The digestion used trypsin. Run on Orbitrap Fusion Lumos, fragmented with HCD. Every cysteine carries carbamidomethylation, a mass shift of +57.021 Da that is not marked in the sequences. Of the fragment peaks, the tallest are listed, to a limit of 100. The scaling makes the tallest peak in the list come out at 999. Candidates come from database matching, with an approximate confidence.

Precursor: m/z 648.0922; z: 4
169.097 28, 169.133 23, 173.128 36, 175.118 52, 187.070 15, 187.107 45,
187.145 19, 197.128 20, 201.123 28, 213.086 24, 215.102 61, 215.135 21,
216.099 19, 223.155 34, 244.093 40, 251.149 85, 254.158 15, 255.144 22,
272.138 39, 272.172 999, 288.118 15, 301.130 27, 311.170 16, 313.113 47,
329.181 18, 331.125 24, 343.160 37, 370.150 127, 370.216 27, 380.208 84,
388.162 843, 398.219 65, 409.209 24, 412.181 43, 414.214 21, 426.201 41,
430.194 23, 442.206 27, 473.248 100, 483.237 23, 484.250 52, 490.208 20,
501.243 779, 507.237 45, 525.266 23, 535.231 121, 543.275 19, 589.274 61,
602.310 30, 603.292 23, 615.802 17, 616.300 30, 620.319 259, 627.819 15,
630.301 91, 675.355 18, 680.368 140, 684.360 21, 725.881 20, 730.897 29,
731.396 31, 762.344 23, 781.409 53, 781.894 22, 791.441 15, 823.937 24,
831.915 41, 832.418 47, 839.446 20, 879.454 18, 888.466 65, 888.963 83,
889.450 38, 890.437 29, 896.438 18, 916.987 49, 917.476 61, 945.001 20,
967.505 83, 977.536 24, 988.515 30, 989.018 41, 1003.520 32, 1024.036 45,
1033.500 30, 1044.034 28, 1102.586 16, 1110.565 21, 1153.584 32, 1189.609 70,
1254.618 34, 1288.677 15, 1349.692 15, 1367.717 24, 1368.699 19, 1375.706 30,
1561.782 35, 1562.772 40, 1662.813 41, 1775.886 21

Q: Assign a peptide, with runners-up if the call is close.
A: VDQSILTGESVSVIKHTDPVPDPR 0.99

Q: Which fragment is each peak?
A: 175.12 [y1], 187.11 [a2], 215.10 [b2], 254.16 [y2-H2O], 255.14 [y2-NH3], 272.17 [y2], 288.12 [internal TGE], 311.17 [internal QSI-H2O], 313.11 [internal DQS-H2O], 329.18 [internal QSI], 331.13 [internal DQS], 343.16 [b3], 409.21 [internal DPVP], 412.18 [b4-H2O], 430.19 [b4], 484.25 [y4], 525.27 [b5-H2O], 543.28 [b5], 680.37 [y6], 730.90 [y13²⁺], 731.40 [y13²⁺+i], 823.94 [y15²⁺], 879.45 [y16-H2O²⁺], 888.47 [y16²⁺], 888.96 [b17-H2O²⁺], 896.44 [y8], 916.99 [y17²⁺], 967.51 [y18²⁺], 1024.04 [y19²⁺], 1033.50 [y9]